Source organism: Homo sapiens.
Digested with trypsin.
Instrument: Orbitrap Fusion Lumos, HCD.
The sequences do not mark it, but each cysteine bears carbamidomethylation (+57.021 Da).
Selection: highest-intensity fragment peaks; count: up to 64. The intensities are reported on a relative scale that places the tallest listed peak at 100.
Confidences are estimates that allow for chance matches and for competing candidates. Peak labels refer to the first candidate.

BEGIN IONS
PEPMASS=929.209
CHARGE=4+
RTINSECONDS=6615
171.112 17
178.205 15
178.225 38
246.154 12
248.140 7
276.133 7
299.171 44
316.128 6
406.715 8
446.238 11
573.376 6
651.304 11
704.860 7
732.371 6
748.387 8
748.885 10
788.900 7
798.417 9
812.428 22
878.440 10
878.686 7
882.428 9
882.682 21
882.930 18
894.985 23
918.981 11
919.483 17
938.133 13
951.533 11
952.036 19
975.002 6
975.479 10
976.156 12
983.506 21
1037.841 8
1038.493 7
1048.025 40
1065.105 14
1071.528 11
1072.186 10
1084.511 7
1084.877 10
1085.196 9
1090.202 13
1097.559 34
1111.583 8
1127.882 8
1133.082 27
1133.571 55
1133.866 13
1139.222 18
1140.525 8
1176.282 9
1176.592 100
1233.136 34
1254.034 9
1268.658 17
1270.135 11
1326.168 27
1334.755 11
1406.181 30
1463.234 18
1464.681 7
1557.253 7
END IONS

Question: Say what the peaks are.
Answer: 1176.592 -> y19++, 299.171 -> b3+, 1048.025 -> y16++, 1233.136 -> y20++, 1097.559 -> y17++, 1406.181 -> y23++, 1326.168 -> y22++, 1133.082 -> y18++, 983.506 -> y15++, 1139.222 -> y29+++, 919.483 -> y14++ 13C, 171.112 -> b2+, 1268.658 -> y21++, 1090.202 -> y28+++, 246.154 -> y2+, 918.981 -> y14++, 446.238 -> b4+, 651.304 -> y5+, 975.479 -> y24+++, 748.885 -> y12++ 13C, 748.387 -> y12++, 276.133 -> int. QF, 248.140 -> int. QF-CO, 788.900 -> y13-H2O++, 704.860 -> y11++, 975.002 -> y15-NH3++

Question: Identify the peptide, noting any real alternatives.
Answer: AVQFGTGELCDAISAVEEK[GG]VSYLRPLDFEEAR (0.99)

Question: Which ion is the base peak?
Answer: The peak at m/z 1176.592 is assigned to y19++, which represents the last 19 residues (SAVEEKVSYLRPLDFEEAR), charge 2+.

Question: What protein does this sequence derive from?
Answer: KIF-binding protein (KIFBP, Q96EK5), residues 362 to 393.

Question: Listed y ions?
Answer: y2, y5, y11, y12, y14, y15, y16, y17, y18, y19, y20, y21, y22, y23, y24, y28 and y29.

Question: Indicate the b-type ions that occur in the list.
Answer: b2, b3 and b4.